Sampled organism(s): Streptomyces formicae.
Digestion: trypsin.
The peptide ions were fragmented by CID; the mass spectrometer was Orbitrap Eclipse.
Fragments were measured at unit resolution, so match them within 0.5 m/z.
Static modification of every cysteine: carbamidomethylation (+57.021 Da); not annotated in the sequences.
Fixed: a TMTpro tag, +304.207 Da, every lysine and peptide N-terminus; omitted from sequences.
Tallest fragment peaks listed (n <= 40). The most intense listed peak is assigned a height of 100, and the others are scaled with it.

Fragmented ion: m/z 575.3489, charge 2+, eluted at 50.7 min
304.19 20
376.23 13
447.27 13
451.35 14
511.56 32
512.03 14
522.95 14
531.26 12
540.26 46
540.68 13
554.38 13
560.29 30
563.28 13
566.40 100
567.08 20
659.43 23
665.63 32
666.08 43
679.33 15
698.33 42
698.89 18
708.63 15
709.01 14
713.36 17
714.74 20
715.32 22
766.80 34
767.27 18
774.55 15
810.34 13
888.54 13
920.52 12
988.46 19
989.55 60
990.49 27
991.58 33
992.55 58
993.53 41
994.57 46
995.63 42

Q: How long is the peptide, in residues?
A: Residues: 9.

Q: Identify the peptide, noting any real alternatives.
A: AALVTGASR
Estimated confidence: confident
Not ruled out: n/a

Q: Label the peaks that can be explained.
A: b1 (376.23) | b2 (447.27) | b3 (560.29) | p-H2O²⁺ (566.40) | b4 (659.43) | y8 (774.55) | b7 (888.54)

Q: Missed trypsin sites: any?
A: No, none.

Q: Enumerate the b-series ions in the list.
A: b1, b2, b3, b4 and b7.